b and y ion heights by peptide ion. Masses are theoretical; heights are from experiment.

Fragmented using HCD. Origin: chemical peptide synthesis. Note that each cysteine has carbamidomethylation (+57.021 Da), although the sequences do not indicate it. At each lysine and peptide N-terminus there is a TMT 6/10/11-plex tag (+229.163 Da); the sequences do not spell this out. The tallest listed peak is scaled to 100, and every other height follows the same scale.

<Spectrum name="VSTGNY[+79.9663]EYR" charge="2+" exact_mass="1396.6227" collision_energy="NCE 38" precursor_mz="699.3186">
<mz>175.119 329.239 338.182 416.271 467.225 517.318 574.340 688.383 710.255 824.297 881.319 931.412 982.367 1060.455 1069.399 1223.518</mz>
<I>71 65 100 25 4 14 11 32 3 3 13 12 10 22 32 13</I>
<assignment>"y1" "b1" "y2" "b2" "y3" "b3" "b4" "b5" "y4" "y5" "y6" "b6" "y7" "b7" "y8" "b8"</assignment>
</Spectrum>

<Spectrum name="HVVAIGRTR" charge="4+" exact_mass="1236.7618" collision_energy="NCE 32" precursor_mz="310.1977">
<mz>175.119 184.118 245.148 276.167 301.690 337.209 367.229 386.743 466.298 489.289 602.373 673.410</mz>
<I>28 14 4 6 14 63 100 41 18 10 7 9</I>
<assignment>"y1" "b1++" "y4++" "y2" "y5++" "y6++" "b1" "y7++" "b2" "y4" "y5" "y6"</assignment>
</Spectrum>

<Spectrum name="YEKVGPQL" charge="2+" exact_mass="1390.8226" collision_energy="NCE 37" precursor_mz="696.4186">
<mz>132.102 260.160 357.213 393.234 414.235 489.805 513.303 518.316 522.276 566.842 630.871 870.561 879.534 978.602 999.604 1035.624</mz>
<I>1 7 31 38 14 76 4 100 52 16 90 17 26 12 13 13</I>
<assignment>"y1" "y2" "y3" "b1" "y4" "b4++" "y5" "b5++" "b2" "b6++" "b7++" "y6" "b3" "b4" "y7" "b5"</assignment>
</Spectrum>

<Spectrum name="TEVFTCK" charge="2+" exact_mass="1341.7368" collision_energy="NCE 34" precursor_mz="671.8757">
<mz>331.218 376.276 442.249 460.260 536.306 559.329 637.354 706.397 784.422 807.445 883.491 967.476 1012.534</mz>
<I>39 43 5 100 39 74 61 39 67 22 42 13 25</I>
<assignment>"b1" "y1" "y5++" "b2" "y2" "b3" "y3" "b4" "y4" "b5" "y5" "b6" "y6"</assignment>
</Spectrum>

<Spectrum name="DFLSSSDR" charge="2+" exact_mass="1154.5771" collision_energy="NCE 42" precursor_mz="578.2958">
<mz>175.119 290.146 345.197 377.178 464.210 492.266 551.242 605.350 664.326 692.382 779.414 811.394 866.446 981.473</mz>
<I>100 4 51 4 4 45 9 25 4 16 7 33 2 11</I>
<assignment>"y1" "y2" "b1" "y3" "y4" "b2" "y5" "b3" "y6" "b4" "b5" "y7" "b6" "b7"</assignment>
</Spectrum>

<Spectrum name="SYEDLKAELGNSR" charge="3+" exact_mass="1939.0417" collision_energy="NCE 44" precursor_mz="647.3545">
<mz>175.119 262.151 317.202 376.194 433.215 480.266 546.299 597.842 608.864 609.308 633.361 675.342 697.882 724.335 746.379 837.419 883.472 1103.637</mz>
<I>51 14 39 4 13 20 31 18 7 20 5 9 5 100 14 16 4 2</I>
<assignment>"y1" "y2" "b1" "y3" "y4" "b2" "y5" "b6++" "y9++" "b3" "b7++" "y6" "b8++" "b4" "y7" "b5" "b12++" "y8"</assignment>
</Spectrum>

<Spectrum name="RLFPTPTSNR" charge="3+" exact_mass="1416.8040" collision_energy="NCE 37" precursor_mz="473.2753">
<mz>175.119 193.639 250.181 287.651 289.162 323.716 372.242 376.194 386.271 422.766 477.242 499.355 521.816 565.332 574.294 622.353 646.424 675.342 772.395 844.524 919.463 1032.547</mz>
<I>54 26 9 10 4 11 13 10 9 17 23 3 7 5 100 15 10 11 22 6 6 3</I>
<assignment>"y1" "b1++" "b2++" "y5++" "y2" "b3++" "b4++" "y3" "b1" "b5++" "y4" "b2" "b7++" "b8++" "y5" "b9++" "b3" "y6" "y7" "b5" "y8" "y9"</assignment>
</Spectrum>